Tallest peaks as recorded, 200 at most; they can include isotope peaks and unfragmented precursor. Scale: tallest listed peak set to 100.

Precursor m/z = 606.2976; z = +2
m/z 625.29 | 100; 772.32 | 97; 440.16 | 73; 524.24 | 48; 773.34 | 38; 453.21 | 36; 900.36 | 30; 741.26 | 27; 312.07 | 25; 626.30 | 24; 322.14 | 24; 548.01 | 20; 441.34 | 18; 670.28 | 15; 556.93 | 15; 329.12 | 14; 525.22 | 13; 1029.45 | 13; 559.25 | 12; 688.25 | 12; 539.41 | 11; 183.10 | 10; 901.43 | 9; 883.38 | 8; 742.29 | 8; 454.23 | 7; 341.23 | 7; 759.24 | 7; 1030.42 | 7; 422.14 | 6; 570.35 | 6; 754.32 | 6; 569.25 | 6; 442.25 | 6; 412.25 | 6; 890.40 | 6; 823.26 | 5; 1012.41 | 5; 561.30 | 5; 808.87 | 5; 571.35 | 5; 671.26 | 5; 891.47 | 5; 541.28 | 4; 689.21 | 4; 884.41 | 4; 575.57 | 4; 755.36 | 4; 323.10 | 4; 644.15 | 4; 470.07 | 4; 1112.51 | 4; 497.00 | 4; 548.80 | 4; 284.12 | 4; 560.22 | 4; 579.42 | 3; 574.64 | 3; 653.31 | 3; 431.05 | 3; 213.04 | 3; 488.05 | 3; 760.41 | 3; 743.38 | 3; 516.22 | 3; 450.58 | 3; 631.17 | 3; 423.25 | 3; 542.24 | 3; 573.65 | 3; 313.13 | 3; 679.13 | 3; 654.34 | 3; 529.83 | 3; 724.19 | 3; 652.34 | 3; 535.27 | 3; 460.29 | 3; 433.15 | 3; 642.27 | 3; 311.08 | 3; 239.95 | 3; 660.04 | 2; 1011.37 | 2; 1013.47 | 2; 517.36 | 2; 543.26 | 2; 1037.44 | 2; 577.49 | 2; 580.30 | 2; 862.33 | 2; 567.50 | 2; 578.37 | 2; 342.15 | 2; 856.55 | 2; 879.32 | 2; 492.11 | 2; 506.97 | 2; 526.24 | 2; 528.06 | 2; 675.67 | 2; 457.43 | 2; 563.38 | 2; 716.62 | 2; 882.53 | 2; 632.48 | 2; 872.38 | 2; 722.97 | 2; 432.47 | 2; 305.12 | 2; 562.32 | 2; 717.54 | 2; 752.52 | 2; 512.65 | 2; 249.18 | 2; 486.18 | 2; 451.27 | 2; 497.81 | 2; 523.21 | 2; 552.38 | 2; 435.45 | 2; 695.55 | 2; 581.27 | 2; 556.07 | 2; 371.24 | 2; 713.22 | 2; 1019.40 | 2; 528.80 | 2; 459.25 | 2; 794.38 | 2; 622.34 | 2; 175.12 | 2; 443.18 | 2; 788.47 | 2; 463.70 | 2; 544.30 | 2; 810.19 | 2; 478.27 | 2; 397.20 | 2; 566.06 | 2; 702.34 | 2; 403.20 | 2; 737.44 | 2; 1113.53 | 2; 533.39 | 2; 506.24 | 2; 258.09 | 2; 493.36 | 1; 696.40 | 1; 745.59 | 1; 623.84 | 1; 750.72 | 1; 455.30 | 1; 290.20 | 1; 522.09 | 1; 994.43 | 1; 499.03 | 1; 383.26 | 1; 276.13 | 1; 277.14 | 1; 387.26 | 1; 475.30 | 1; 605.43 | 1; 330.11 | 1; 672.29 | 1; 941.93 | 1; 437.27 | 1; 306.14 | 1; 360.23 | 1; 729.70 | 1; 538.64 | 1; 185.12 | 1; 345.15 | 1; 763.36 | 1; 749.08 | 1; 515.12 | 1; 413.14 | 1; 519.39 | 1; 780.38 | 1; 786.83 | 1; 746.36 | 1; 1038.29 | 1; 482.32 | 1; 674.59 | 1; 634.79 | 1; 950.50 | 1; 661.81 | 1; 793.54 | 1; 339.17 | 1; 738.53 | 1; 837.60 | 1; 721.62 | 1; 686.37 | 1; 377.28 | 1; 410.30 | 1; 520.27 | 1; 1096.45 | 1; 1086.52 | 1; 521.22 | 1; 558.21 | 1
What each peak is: 322.14 is y2 | 453.21 is y3 | 524.24 is y4 | 625.29 is y5 | 772.32 is y6 | 900.36 is y7 | 1029.45 is y8 | 183.10 is b2 | 312.07 is b3 | 440.16 is b4 | 688.25 is b6 | 759.24 is b7 | 890.40 is b8 | 1037.44 is b9 | 754.32 is y6-H2O | 883.38 is y7-NH3 | 1012.41 is y8-NH3 | 422.14 is b4-H2O | 569.25 is b5-H2O | 670.28 is b6-H2O | 741.26 is b7-H2O | 872.38 is b8-H2O | 284.12 is a3 | 412.25 is a4 | 559.25 is a5 | 441.34 is b4 isotope | 454.23 is y3 isotope | 525.22 is y4 isotope | 626.30 is y5 isotope | 689.21 is b6 isotope | 760.41 is b7 isotope | 773.34 is y6 isotope | 884.41 is y7-NH3 isotope | 901.43 is y7 isotope | 1013.47 is y8-NH3 isotope | 1030.42 is y8 isotope | 1038.29 is b9 isotope
Likeliest peptide: [+26.0157]-VGEQFTAMFR (confidence 70%); or anything else (confidence 30%)

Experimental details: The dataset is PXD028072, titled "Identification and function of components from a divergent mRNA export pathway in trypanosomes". The sample derives from Trypanosoma cruzi Dm28c. Sample details: strain: Dm28c; genotype: wild type. The protease here was trypsin. The peptides were measured on LTQ Orbitrap XL ETD. Expect fragment mass errors of up to 0.5 m/z.